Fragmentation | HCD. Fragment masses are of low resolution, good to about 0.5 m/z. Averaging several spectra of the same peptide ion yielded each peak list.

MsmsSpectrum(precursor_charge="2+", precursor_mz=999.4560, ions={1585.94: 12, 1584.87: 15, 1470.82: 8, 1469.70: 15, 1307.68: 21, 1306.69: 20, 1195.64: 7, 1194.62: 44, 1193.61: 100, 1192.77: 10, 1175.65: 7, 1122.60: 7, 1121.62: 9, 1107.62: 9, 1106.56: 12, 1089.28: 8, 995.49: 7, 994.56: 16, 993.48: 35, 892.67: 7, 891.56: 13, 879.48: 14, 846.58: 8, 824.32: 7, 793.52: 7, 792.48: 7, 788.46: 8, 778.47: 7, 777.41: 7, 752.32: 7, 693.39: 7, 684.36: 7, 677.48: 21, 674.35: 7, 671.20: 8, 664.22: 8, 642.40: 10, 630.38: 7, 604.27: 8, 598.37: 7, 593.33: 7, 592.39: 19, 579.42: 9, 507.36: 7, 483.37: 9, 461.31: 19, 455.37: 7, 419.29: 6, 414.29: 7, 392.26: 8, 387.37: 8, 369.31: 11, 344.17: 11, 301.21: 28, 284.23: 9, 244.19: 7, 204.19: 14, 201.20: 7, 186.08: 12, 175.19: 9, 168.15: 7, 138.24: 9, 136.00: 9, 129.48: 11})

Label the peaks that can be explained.
- 1193.61: y12+
- 1194.62: y12+ isotope
- 993.48: y10+
- 301.21: b3+
- 677.48: y7+
- 1306.69: y13+
- 461.31: y5+
- 994.56: y10+ isotope
- 1584.87: y15+
- 1469.70: y14+
- 879.48: y9+
- 186.08: b2+
- 1585.94: y15+ isotope
- 1106.56: y11+
- 284.23: b3-NH3+
- 136.00: imm Y
- 1107.62: y11+ isotope
- 175.19: y1+
- 1470.82: y14+ isotope
- 788.46: b7-NH3+
- 387.37: y4-NH3+
- 664.22: a6+
- 792.48: y8+
- 777.41: a7+
- 414.29: b4+
- 168.15: b2-H2O+
- 1175.65: y12-H2O+
- 674.35: b6-H2O+

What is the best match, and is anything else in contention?
GQDIDYISINSDSEGAGTR
Est. probability: 0.99
Other possibilities: nothing close

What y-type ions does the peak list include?
y1, y5, y7, y8, y9, y10, y11, y12, y13, y14 and y15.

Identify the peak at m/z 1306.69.
The peak at m/z 1306.69 belongs to y13+, i.e. the last 13 residues (ISINSDSEGAGTR), charge 1+.